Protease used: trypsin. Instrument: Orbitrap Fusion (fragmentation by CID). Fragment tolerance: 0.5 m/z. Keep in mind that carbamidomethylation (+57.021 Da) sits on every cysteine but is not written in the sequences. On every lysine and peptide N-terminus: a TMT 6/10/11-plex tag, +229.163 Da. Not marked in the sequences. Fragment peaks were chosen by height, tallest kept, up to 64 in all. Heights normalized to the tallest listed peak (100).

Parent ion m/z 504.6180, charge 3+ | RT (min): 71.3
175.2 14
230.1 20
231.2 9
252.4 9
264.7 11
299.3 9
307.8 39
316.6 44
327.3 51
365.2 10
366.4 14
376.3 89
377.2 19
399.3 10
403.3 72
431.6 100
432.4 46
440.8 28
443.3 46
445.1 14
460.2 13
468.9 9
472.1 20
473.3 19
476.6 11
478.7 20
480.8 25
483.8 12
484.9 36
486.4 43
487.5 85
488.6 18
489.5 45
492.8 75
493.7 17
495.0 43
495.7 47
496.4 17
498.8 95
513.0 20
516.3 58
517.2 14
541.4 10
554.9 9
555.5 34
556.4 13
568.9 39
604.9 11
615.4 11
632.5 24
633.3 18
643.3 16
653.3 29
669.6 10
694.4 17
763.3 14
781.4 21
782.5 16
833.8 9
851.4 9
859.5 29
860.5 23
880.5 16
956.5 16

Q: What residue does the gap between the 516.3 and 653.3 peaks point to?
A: Observed 137.0, residue mass 137.1, matched to histidine (H).

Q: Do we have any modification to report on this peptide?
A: None.

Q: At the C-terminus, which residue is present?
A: That is arginine (R).

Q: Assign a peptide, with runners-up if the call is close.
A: NVISSEHIVER [0.99]

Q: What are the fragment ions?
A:
175.2	y1
403.3	y3
516.3	y4
653.3	y5
327.3	y5 2+
956.5	y8
478.7	y8 2+
443.3	b2
643.3	b4
859.5	b6
555.5	b8 2+
604.9	b9 2+
669.6	b10 2+
615.4	a4
517.2	y4 13C

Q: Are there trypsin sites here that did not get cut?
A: Zero missed sites.

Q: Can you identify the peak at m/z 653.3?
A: The ion at m/z 653.3 is y5, corresponding to the last 5 residues (HIVER), charge 1+.